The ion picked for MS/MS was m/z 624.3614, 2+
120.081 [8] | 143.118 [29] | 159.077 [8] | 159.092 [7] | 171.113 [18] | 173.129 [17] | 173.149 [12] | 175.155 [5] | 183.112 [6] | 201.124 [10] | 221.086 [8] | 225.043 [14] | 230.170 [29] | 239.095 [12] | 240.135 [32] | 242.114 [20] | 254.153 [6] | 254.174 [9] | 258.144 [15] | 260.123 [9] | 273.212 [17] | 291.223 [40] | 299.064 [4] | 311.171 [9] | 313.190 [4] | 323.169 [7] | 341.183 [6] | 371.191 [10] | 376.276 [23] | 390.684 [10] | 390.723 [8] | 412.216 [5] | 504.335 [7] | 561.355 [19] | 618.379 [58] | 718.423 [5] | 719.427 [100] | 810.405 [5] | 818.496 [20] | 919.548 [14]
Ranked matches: {"GLSATVTGGQK(+229.16)": "99%"}
Molecular formula: C50[13C]4H95N14[15N]O18
Calculated mass: 1246.7084 Da
Mass error: -0.1 ppm
Share of listed intensity explained: 70%
Source protein: Myelin proteolipid protein (Plp1, P60202)
Location: 112-122
Taxon: Mus musculus
Precursor neutral mass: 1246.708 Da
Fragment matches: 376.276 y1 +K(+229.16), 504.335 y2 +Q, 561.355 y3 +G, 618.379 y4 +G, 719.427 y5 +T, 818.496 y6 +V, 919.548 y7 +T, 171.113 b2 +GL, 258.144 b3 +S, 240.135 b3-18, 311.171 b4-18, 412.216 b5-18, 143.118 a2, 159.077 int. SA, 173.129 int. LS-28, 183.112 int. LS-18, 201.124 int. LS, 242.114 int. SAT-18, 260.123 int. SAT, 230.170 cleaved tag

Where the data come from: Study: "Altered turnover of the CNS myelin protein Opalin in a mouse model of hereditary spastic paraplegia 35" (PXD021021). The sample was obtained from Mus musculus. The digesting enzyme was trypsin. Recorded on LTQ Orbitrap Velos. Where isotope peaks gave a fragment's charge, it was converted to its singly charged m/z.